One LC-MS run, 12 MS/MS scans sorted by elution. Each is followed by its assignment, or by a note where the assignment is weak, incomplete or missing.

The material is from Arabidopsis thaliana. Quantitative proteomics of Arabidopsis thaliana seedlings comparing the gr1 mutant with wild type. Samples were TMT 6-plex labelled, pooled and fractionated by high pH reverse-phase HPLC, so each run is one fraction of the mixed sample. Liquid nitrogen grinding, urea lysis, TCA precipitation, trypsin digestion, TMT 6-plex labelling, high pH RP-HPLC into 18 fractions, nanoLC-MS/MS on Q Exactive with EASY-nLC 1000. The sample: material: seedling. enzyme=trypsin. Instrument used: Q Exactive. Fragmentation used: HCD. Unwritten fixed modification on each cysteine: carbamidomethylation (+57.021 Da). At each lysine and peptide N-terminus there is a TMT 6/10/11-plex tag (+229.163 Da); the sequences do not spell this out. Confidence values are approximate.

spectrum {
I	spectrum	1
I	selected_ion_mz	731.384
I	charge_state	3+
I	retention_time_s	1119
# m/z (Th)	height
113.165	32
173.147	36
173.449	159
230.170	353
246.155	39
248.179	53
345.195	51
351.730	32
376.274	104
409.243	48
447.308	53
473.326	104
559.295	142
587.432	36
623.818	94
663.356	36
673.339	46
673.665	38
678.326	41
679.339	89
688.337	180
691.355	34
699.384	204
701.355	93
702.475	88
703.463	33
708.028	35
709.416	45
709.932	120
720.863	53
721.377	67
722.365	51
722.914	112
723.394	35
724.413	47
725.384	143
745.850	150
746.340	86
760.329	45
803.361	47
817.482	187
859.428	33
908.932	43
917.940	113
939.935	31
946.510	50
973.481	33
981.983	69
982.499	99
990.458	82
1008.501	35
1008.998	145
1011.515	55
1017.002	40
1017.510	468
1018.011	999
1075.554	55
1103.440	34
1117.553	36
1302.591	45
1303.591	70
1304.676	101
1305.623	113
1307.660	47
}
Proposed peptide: no peptide assigned

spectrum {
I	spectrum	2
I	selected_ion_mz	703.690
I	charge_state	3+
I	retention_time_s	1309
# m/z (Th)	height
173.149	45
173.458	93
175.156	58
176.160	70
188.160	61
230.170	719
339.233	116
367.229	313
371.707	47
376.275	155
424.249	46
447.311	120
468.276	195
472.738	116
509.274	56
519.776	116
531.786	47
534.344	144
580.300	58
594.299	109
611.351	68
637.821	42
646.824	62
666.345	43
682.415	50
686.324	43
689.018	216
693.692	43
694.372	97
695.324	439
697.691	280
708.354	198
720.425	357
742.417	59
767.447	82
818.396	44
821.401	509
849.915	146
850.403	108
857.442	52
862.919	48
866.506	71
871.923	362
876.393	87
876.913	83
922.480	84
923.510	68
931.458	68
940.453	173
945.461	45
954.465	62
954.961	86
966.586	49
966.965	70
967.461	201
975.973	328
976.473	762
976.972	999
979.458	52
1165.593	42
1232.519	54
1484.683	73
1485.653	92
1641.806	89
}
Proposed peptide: HTPEGATLESDWSAK with a sodium ion in place of a proton (+21.982 Da) (unlocalised) (prob. 0.90)
Peak identities:
230.170,intact tag
339.233,a1
367.229,b1
376.275,y1
447.311,y2
468.276,b2
534.344,y3
594.299,b9++
637.821,b10++
686.324,b11-H2O++
694.372,b4
695.324,b11++
697.691,precursor-H2O+++
708.354,y11++
720.425,y4
821.401,y13++
862.919,y14-H2O++
871.923,y14++
922.480,y6
1641.806,y13

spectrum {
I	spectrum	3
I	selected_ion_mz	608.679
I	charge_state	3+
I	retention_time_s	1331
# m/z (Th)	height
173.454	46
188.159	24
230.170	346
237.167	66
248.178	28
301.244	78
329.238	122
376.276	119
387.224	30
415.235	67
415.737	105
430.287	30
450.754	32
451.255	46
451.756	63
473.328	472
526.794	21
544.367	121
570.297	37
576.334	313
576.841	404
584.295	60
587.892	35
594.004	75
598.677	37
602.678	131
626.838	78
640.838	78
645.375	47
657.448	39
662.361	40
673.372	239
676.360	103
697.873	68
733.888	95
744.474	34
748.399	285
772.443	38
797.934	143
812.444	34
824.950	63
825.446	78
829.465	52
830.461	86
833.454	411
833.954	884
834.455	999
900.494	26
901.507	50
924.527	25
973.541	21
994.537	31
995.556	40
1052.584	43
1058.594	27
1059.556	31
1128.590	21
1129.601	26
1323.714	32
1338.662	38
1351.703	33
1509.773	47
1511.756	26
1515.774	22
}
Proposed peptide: no peptide assigned

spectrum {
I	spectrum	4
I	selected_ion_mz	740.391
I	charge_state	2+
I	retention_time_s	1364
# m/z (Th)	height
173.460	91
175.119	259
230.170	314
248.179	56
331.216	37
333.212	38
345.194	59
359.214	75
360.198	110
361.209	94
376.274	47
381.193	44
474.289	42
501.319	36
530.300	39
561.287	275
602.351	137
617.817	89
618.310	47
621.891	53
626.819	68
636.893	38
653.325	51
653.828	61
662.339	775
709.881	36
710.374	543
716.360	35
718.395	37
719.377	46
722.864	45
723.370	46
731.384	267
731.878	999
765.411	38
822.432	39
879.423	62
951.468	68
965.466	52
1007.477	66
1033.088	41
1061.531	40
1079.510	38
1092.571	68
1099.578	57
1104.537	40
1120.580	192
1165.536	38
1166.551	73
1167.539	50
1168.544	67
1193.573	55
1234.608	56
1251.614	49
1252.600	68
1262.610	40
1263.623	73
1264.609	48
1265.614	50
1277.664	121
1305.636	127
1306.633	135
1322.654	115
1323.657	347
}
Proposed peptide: unidentified

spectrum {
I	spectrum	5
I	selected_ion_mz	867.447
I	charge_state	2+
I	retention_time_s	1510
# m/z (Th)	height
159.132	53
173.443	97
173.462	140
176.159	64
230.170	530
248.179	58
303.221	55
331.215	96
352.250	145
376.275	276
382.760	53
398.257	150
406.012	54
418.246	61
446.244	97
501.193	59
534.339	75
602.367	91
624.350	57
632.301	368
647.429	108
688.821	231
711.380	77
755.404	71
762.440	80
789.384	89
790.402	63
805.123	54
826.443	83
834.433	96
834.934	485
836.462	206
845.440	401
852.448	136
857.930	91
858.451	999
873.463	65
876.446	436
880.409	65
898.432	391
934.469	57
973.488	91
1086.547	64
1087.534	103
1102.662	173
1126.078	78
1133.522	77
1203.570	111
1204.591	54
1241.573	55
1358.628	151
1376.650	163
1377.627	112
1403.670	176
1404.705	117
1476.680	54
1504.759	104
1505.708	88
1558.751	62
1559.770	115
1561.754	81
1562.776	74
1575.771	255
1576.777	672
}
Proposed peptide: TSLTEDFSPEK, carrying a sodium ion in place of a proton (+21.982 Da) at an undetermined site (prob. 0.90)
Peak identities:
230.170,intact tag
303.221,a1
331.215,b1
376.275,y1
418.246,b2
624.350,y3
711.380,y4
858.451,y5
876.446,b6
973.488,y6
1203.570,y8
1358.628,b10
1403.670,y10

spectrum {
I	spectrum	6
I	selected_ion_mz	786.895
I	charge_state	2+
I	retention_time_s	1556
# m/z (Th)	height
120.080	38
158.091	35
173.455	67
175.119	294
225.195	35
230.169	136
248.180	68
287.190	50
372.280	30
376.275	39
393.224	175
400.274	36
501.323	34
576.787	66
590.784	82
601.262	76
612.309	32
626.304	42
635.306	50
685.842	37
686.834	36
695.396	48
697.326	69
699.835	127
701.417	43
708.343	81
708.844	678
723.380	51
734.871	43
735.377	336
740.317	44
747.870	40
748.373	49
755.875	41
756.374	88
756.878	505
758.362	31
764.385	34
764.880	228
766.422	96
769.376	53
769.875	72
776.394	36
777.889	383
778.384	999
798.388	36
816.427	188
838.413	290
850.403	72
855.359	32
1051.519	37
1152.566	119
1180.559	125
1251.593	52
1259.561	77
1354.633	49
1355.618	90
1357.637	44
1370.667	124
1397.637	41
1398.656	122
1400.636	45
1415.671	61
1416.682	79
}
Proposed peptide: GLTAEDVNEAFR and a sodium ion in place of a proton (+21.982 Da), position not fixed by the fragments (prob. 0.90)
Peak identities:
120.080,immonium F
158.091,y1-NH3
175.119,y1
230.169,intact tag
287.190,b1
372.280,a2
393.224,y3
400.274,b2
501.323,b3
723.380,b5
735.377,y6
777.889,precursor-H2O++
778.384,precursor-NH3++
838.413,b6
850.403,y7
1051.519,b8
1152.566,a9
1180.559,b9
1251.593,b10
1370.667,a11
1398.656,b11

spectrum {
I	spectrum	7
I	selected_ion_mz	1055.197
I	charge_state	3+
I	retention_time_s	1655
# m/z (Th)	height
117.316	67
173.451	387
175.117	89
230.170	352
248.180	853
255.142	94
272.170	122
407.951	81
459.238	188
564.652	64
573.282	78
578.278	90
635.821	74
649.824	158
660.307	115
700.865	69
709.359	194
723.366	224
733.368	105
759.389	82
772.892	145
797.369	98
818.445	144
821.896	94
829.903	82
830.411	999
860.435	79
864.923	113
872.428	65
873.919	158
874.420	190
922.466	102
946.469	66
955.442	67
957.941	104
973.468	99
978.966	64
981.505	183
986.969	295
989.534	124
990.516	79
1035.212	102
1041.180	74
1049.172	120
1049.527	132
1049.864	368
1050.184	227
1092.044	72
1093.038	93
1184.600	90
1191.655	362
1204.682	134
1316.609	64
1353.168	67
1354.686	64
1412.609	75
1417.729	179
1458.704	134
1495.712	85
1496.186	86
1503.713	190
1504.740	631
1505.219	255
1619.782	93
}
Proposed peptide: ARNDNSHGTNFVDSPEPIYGTQFLPR isolated at M+2 (prob. 0.85); or something else (prob. 0.15)
Peak identities:
175.117,y1
230.170,intact tag
255.142,y2-NH3
272.170,y2
700.865,y12-NH3++
709.359,y12++
818.445,y7
981.505,y8
1191.655,y10
1417.729,y12
1504.740,y13
1619.782,y14

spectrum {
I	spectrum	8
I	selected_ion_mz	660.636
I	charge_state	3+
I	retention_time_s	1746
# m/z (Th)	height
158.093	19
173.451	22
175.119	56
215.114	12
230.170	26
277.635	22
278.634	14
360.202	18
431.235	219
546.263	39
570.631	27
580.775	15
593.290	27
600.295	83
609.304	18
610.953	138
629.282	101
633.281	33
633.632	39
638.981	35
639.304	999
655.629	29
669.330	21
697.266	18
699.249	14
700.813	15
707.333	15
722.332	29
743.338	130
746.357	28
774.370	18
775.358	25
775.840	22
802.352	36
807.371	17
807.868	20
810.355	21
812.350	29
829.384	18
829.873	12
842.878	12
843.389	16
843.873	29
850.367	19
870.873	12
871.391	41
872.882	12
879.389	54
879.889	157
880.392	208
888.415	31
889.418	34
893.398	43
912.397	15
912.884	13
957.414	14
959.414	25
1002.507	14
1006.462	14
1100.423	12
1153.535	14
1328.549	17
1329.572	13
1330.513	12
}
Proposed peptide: unknown

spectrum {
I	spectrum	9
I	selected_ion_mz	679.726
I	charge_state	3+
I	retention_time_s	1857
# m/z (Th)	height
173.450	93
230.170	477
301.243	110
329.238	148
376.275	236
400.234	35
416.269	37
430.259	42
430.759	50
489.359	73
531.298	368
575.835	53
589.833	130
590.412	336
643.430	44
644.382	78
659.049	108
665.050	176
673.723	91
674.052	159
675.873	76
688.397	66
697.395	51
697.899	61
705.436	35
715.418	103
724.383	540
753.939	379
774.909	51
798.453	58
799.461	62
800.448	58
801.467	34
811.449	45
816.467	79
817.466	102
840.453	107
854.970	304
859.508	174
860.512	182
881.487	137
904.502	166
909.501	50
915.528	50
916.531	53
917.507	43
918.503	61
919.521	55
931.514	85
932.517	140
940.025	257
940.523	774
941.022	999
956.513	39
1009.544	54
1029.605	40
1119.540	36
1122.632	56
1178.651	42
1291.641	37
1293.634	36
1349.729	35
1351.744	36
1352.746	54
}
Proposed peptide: no confident match

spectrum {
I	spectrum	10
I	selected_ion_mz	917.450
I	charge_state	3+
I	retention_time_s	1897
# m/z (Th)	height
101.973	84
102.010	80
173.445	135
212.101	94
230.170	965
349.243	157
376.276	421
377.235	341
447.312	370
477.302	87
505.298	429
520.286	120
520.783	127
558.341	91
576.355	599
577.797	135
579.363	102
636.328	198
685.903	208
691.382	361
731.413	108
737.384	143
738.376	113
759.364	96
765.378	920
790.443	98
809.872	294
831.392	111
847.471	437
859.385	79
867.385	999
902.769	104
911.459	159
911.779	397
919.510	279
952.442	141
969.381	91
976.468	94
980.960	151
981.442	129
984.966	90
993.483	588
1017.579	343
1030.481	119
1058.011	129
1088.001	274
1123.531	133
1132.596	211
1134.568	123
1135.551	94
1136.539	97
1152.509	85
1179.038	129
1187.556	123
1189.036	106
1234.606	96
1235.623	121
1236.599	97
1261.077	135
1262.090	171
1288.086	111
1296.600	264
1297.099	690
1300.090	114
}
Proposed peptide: FQMEPNTGVTFDDVAGVDEAK + a sodium ion in place of a proton (+21.982 Da) (site open) (prob. 0.90)
Peak identities:
212.101,int PN
230.170,intact tag
349.243,a1
376.276,y1
377.235,b1
447.312,y2
477.302,a2
505.298,b2
558.341,y3-H2O
576.355,y3
636.328,b3
691.382,y4
737.384,a4
759.364,y12++
765.378,b4
790.443,y5
847.471,y6
911.459,precursor-H2O+++
911.779,precursor-NH3+++
976.468,b6
984.966,y17-NH3++
993.483,y17++
1017.579,y8
1058.011,y18++
1123.531,y19++
1132.596,y9
1179.038,y20-NH3++
1187.556,y20++

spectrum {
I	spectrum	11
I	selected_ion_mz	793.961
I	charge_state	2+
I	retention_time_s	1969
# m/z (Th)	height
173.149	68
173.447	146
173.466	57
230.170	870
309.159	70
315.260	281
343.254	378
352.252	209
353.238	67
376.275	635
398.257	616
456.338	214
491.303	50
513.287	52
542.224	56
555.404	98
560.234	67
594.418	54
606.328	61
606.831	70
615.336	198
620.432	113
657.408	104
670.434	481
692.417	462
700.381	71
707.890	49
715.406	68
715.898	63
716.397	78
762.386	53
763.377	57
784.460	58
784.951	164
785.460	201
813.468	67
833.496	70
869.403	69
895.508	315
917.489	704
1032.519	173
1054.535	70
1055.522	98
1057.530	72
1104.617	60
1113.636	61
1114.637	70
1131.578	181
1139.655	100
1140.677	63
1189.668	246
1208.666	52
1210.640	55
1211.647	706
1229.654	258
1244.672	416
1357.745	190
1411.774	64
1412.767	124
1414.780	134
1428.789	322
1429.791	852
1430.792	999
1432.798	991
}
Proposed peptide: ILVDYLQDK and a sodium ion in place of a proton (+21.982 Da), position not fixed by the fragments (prob. 0.90)
Peak identities:
230.170,intact tag
315.260,a1
343.254,b1
376.275,y1
456.338,b2
513.287,y2
542.224,int YLQD(na)
555.404,b3
670.434,b4
784.951,precursor-H2O++
833.496,b5
917.489,y5
1032.519,y6
1131.578,y7
1211.647,b8
1244.672,y8

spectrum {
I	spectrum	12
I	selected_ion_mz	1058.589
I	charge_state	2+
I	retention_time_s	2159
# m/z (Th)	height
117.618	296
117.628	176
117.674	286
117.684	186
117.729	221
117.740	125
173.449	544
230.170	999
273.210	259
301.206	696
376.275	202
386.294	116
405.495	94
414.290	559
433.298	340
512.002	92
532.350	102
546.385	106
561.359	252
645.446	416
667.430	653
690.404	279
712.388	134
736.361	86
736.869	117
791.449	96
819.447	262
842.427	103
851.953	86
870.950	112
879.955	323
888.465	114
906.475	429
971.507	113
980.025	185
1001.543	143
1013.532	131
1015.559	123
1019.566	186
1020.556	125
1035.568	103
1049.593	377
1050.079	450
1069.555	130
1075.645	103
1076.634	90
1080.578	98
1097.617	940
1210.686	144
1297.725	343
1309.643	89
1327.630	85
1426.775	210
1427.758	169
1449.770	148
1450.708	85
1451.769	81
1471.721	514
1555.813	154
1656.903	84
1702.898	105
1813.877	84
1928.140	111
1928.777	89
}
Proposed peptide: ALFEESIPAFDVLGK + a sodium ion in place of a proton (+21.982 Da) (site open) (prob. 0.90)
Peak identities:
230.170,intact tag
273.210,a1
301.206,b1
376.275,y1
386.294,a2
414.290,b2
433.298,y2
546.385,y3
561.359,b3
645.446,y4
690.404,b4
791.449,a5
819.447,b5
851.953,y13++
888.465,b6-H2O
906.475,b6
1001.543,b7-H2O
1019.566,b7
1049.593,precursor-H2O++
1050.079,precursor-NH3++
1080.578,y8-NH3
1097.617,y8
1210.686,y9
1297.725,y10
1426.775,y11
1471.721,b11
1555.813,y12
1702.898,y13